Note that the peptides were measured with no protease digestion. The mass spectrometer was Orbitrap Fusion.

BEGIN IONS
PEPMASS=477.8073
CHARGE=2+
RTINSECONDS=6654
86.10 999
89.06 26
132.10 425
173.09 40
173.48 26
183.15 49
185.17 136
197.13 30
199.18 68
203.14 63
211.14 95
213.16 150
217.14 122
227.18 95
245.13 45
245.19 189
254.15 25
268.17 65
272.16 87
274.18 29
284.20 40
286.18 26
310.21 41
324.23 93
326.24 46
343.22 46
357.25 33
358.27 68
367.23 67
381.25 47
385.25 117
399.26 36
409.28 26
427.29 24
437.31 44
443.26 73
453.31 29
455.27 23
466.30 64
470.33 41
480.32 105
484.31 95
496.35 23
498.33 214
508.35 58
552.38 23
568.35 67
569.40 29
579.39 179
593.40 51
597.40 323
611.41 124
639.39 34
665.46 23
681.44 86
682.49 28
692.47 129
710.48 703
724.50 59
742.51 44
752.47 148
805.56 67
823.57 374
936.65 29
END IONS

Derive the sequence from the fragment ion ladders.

Taking the precursor at m/z 477.8073 with its charge of 2+, we get a neutral mass of 953.600 Da.

y series, C-terminal end first, starting from the mass of water plus a proton (19.018):
y1 132.10: +113.08 = L/I
y2 203.14: +71.04 = A
y3 274.18: +71.04 = A
y? 710.48: +436.30 = an open gap
y? 823.57: +113.09 = L/I
Remaining mass between the last y ion and MH+: 131.04 = M

The b series goes from the N-terminus, and its starting value is a proton (1.007):
b2 245.13: +244.12 = a gap that could be F + P, or L/I + M
b4 455.27: +210.14 = a gap that could be L/I + P
b5 568.35: +113.08 = L/I
b6 681.44: +113.09 = L/I
b7 752.47: +71.03 = A
From the last b ion to the whole peptide (MH+ - H2O): 184.13 = a gap that could be A + L/I

Sequence with mass gaps: ML[210.14 Da]LLAAL. Each L may be isoleucine.

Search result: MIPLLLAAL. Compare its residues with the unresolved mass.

210.14: PL, 210.137 by calculation
Calculated mass 953.598 Da; observed 953.600 Da.

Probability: 95%
Ions assigned: imm. L/I at 86.10 | y1 at 132.10 | int. IP-CO at 183.15 | int. LL-CO at 199.18 | y2 at 203.14 | int. IP at 211.14 | a2 at 217.14 | int. LL at 227.18 | b2 at 245.13 | y3 at 274.18 | int. IPL at 324.23 | int. IPLL at 437.31 | b4 at 455.27 | int. PLLLA at 508.35 | b5 at 568.35 | int. PLLLAA at 579.39 | b6 at 681.44 | y7 at 710.48 | b7 at 752.47 | y8 at 823.57